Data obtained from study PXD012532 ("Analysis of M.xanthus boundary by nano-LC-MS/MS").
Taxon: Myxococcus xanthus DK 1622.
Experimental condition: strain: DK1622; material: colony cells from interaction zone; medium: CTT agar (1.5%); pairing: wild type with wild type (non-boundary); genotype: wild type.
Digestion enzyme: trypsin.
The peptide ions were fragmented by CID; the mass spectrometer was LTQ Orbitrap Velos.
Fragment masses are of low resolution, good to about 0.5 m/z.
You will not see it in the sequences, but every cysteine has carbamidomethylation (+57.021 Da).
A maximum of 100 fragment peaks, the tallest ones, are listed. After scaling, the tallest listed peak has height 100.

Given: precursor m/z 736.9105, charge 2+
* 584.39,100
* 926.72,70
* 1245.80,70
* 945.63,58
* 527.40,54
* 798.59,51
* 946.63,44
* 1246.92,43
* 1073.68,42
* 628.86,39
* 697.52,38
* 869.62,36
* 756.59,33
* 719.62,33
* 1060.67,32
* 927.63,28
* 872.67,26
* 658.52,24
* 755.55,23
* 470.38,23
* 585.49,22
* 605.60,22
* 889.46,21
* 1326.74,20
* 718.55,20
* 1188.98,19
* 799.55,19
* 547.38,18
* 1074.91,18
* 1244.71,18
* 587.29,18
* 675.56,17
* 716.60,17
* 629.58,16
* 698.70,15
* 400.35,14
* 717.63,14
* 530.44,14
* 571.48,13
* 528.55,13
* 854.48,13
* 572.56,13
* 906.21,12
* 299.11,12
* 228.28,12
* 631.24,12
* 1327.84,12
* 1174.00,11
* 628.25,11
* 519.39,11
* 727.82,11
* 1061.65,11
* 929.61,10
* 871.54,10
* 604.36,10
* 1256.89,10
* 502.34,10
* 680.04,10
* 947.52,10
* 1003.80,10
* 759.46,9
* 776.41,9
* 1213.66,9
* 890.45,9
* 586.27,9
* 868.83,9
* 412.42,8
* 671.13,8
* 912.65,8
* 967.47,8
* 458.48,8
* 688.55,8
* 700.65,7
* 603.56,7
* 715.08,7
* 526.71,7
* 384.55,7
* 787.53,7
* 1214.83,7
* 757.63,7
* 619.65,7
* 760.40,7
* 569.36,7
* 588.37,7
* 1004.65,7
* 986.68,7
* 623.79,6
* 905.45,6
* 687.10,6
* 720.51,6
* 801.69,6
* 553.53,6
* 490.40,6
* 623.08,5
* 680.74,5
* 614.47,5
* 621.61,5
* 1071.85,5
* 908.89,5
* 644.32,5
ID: NLGDFGATLGGPILK
Reliability: near certain, 99%
PTMs: none
Formula: C67H109N17O20
Theoretical neutral mass: 1471.8035 Da
Matched intensity: 49%
Neutral mass: 1471.806 Da
Stretches of unproven order: G3-D4, P12-I13
Matched peaks:
228.28  b2
470.38  y4
519.39  a5
527.40  y5
528.55  y5+i
547.38  b5
584.39  y6
585.49  y6+i
587.29  b6-17
588.37  b6-17+i
604.36  b6
614.47  y13-18^2
680.04  y14^2
697.52  y7
698.70  y7+i
727.82  precursor-18^2
759.46  b8-17
776.41  b8
798.59  y8
799.55  y8+i
869.62  y9
871.54  b9-18
889.46  b9
890.45  b9+i
926.72  y10
927.63  y10+i
1073.68  y11
1213.66  b13
1214.83  b13+i
1245.80  y13
1246.92  y13+i
1326.74  b14
1327.84  b14+i